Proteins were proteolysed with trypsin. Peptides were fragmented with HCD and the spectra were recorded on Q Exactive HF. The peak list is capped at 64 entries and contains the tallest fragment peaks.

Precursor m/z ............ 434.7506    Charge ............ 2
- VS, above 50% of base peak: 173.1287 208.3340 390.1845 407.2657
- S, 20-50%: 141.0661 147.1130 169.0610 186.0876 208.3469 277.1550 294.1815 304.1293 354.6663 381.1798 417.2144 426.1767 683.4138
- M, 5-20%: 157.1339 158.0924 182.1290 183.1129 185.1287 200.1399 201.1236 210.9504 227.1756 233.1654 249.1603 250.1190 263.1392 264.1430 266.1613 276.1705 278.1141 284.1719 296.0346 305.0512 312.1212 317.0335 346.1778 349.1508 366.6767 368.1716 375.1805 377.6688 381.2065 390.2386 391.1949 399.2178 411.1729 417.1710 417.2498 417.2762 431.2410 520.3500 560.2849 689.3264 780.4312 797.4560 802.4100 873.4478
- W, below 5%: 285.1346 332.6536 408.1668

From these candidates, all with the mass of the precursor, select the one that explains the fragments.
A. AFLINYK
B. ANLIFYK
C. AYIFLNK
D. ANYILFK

D, which is ANYILFK. The counts of b and y ions that match are 2 for A, 4 for B, 2 for C and 8 for D.

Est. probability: 0.99
Fragment assignments:
* 407.27 = y3
* 294.18 = y2
* 147.11 = y1
* 186.09 = b2
* 683.41 = y5
* 169.06 = b2-17
* 277.16 = y2-17
* 520.35 = y4
* 390.24 = y3-17
* 780.43 = y6-17
* 391.19 = NYI internal
* 349.15 = b3
* 797.46 = y6
* 276.17 = y2-18
* 158.09 = a2